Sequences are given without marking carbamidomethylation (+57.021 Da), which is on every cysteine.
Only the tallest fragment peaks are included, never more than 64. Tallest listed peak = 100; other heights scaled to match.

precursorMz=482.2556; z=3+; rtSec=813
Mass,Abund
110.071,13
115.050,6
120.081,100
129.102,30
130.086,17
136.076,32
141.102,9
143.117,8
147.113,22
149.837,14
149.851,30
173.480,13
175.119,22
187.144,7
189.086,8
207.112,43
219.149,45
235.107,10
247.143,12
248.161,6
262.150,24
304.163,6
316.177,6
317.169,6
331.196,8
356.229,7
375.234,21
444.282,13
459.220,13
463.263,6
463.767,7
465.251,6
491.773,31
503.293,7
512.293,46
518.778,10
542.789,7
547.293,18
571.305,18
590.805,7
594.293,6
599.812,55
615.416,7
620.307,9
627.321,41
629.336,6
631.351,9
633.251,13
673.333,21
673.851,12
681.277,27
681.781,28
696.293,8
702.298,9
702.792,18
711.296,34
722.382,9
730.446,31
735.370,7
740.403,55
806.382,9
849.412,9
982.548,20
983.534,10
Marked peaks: y1 +R 175.119, y2 +S 262.150, y3 +L 375.234, y4 +H 512.293, y5 +D 627.321, y6 +L 740.403, y7 +K(+114.04) 982.548, y7(2+) 491.773, y9(2+) +SE 599.812, b2 +VF 247.143, y8-18(2+) 547.293, y9-18(2+) 590.805, a2 219.149, internal-FS-28 207.112, internal-FS 235.107, internal-K(+114.04)L 356.229, internal-SEK(+114.04) 459.220, immonium H 110.071, immonium F 120.081
Sequence: VFSEK(+114.04)LDHLSR (prob. 99%)
Mods: a diglycine remnant of ubiquitin on K5 | Formula: C63H101N19O20 | Calculated monoisotopic mass: 1443.7470 Da | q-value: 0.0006 | Protein: E3 ubiquitin-protein ligase RNF123 (Rnf123, Q5XPI3) | Location: 810-820 | Organism: Mus musculus

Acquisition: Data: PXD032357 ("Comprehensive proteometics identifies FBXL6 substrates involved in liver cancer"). Sample species: Mus musculus. Recorded for this sample: material: liver tissue; health: hepatocellular carcinoma. Protease: trypsin. The instrument in this experiment was Orbitrap Fusion; ions were fragmented by HCD.